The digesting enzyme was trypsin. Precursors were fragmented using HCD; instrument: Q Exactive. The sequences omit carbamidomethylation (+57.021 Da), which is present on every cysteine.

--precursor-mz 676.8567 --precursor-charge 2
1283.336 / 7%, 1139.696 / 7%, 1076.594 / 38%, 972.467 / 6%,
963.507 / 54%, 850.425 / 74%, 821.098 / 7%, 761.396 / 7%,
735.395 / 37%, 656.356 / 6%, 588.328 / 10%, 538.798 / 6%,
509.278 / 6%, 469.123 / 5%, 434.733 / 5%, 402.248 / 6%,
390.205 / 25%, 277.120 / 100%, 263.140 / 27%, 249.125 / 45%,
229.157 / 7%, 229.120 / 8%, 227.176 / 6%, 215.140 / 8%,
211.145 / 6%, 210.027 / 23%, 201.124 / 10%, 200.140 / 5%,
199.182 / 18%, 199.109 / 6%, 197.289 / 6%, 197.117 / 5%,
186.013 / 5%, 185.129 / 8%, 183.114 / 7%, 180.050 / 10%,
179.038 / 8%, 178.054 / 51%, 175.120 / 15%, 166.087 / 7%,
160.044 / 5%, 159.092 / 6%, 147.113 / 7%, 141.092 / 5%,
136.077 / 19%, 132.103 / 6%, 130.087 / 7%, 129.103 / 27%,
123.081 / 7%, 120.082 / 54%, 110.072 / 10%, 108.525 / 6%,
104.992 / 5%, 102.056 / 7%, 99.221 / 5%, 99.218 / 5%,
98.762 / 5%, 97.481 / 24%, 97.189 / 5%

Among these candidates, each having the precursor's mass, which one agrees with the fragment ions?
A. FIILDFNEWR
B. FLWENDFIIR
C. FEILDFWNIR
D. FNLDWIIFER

Answer: C

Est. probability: 99%
Assigned peaks:
277.120,b2
850.425,y6
120.082,immonium F
963.507,y7
249.125,a2
1076.594,y8
735.395,y5
390.205,b3
199.182,internal IL-CO
175.120,y1
588.328,y4
201.124,internal LD-CO
229.120,internal LD
102.056,immonium E
159.092,immonium W
402.248,y3
538.798,y8++
227.176,internal IL